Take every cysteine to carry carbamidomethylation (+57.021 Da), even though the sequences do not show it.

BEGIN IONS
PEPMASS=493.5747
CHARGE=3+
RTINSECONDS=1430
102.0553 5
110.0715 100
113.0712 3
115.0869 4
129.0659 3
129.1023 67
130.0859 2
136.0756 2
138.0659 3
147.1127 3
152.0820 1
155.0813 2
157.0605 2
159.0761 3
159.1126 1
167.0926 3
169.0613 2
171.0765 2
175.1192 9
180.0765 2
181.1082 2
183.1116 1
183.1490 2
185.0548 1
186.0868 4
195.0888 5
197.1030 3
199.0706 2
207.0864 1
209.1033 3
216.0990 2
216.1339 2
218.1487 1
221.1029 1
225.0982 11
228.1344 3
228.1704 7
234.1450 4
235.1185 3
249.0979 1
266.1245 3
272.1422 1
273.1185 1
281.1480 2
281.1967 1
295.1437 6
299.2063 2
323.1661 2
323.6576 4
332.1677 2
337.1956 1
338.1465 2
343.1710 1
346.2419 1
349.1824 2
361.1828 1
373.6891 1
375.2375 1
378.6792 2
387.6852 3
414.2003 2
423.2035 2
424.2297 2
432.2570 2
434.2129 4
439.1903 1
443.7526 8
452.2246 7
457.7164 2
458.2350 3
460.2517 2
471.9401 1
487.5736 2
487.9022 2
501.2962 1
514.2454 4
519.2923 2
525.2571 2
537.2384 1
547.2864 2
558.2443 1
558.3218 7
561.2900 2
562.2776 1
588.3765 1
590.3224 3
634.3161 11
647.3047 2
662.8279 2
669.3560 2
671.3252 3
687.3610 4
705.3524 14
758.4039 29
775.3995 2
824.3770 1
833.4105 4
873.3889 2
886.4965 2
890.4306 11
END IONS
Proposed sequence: HSGIGHGQASSAVRD - high, 99%
Precursor mass error: +0.0 ppm; Matched intensity: 46%; Protein: Filaggrin (FLG, P20930); Taxon: Homo sapiens
Assigned peaks: imm H = 110.0715, internal-AS = 159.0761, internal-GH-CO = 167.0926, internal-GQ = 186.0868, internal-GH = 195.0888, a(2) = 197.1030, b(2)-H2O = 207.0864, b(2) = 225.0982, internal-GIG = 228.1344, y(2)-NH3 = 273.1185, b(6)^2+ = 295.1437, b(7)^2+ = 323.6576, b(8)-H2O^2+ = 378.6792, b(8)^2+ = 387.6852, b(9)-H2O^2+ = 414.2003, b(9)^2+ = 423.2035, a(5) = 424.2297, b(5)-H2O = 434.2129, b(5) = 452.2246, b(10)-H2O^2+ = 457.7164, y(4) = 460.2517, precursor-H2O^3+ = 487.5736, precursor-NH3^3+ = 487.9022, y(10)^2+ = 514.2454, b(12)-NH3^2+ = 537.2384, y(5) = 547.2864, y(6) = 634.3161, y(14)^2+ = 671.3252, y(7) = 705.3524, y(8) = 833.4105, y(9) = 890.4306

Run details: Derived from Homo sapiens. Conditions of this sample: material: reconstructed human epidermis; treatment: phthalic anhydride (13C). Protein cleavage by trypsin. The mass spectrometer was Q Exactive HF.